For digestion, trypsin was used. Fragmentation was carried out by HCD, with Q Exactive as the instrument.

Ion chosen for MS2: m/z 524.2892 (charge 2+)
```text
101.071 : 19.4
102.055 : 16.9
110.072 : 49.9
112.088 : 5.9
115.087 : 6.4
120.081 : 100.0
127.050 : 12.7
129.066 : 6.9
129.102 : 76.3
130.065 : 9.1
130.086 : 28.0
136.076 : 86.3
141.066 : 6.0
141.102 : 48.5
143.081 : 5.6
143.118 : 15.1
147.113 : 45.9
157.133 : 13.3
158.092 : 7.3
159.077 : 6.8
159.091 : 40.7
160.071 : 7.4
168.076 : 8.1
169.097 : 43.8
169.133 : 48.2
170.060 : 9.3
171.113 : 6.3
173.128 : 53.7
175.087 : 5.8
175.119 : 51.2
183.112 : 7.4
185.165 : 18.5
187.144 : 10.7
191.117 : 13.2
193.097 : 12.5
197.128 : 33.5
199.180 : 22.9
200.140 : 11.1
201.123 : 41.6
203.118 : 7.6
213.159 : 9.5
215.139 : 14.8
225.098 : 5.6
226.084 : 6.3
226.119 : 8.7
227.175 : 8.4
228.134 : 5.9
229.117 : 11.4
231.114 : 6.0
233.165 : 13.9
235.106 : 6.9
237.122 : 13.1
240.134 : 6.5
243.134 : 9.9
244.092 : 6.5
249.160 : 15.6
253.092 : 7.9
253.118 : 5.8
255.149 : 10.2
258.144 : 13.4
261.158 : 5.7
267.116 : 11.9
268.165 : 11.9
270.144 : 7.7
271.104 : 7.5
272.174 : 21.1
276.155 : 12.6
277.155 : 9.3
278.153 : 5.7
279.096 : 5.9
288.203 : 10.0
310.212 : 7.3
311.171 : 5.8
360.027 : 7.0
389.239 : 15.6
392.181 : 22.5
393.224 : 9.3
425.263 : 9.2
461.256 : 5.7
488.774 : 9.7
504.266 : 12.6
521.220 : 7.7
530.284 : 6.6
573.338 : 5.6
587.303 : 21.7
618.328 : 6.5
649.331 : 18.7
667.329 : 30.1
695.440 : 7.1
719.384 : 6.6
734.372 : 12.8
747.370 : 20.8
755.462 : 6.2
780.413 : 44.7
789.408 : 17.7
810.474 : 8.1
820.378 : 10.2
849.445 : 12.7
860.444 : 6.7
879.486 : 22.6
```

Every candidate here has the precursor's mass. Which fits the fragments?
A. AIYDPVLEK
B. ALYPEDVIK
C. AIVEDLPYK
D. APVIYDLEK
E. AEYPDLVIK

Result: D, APVIYDLEK.

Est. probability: 99%
Matched peaks:
| m/z | ion |
|---|---|
| 102.055 | imm(E) |
| 129.102 | y1-H2O |
| 130.086 | y1-NH3 |
| 136.076 | imm(Y) |
| 141.102 | a2 |
| 147.113 | y1 |
| 169.097 | b2 |
| 258.144 | y2-H2O |
| 268.165 | b3 |
| 276.155 | y2 |
| 310.212 | internal PVI |
| 389.239 | y3 |
| 392.181 | internal IYD |
| 488.774 | y8^2 |
| 504.266 | y4 |
| 521.220 | internal YDLE |
| 667.329 | y5 |
| 780.413 | y6 |
| 879.486 | y7 |